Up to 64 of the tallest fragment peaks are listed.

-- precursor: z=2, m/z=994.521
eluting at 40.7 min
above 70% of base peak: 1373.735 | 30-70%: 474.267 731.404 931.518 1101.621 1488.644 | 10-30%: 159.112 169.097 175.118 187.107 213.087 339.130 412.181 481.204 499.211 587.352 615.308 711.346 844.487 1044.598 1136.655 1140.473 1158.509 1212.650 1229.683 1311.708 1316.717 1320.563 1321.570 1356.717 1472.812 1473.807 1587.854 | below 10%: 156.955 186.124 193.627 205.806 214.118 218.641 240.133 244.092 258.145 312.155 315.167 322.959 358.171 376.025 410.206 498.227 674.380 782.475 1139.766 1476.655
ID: SGLGSNVGSQGLSIGSLPTTR
Estimated probability: 99%
PTMs: none
Monoisotopic mass: 1987.0334 Da
Bond coverage: 15 of 20
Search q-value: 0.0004
From protein: SusC-like TonB-dependent receptor (Fjoh_0403, A5FMY7)
Species: Flavobacterium johnsoniae
Neutral mass: 1987.027 Da
Residues the ladder does not order: S1-L3, S5-N6, P18-T20
Peak labels: y_1 (175.12); y_4 (474.27); y_5 (587.35); y_6 (674.38); y_7 (731.40); y_8 (844.49); y_9 (931.52); y_10 (1044.60); y_11 (1101.62); y_12 (1229.68); y_13 (1316.72); y_14 (1373.74); y_15 (1472.81); b_3 (258.15); b_4 (315.17); b_7 (615.31); y_12-NH3 (1212.65); y_14-NH3 (1356.72); b_3-H2O (240.13); b_6-H2O (498.23); b_6-NH3 (499.21); int(NV-CO) (186.12); int(NV) (214.12); int(GSNV) (358.17); y_15 13C (1473.81)

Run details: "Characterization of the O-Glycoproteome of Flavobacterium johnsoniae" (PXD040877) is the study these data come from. The sample analysed here came from Flavobacterium johnsoniae UW101. Sample details: strain: UW101; extract: SDS-PAGE gel bands, trypsin digest. The digesting enzyme was trypsin. Analysis was carried out on Orbitrap Fusion Lumos.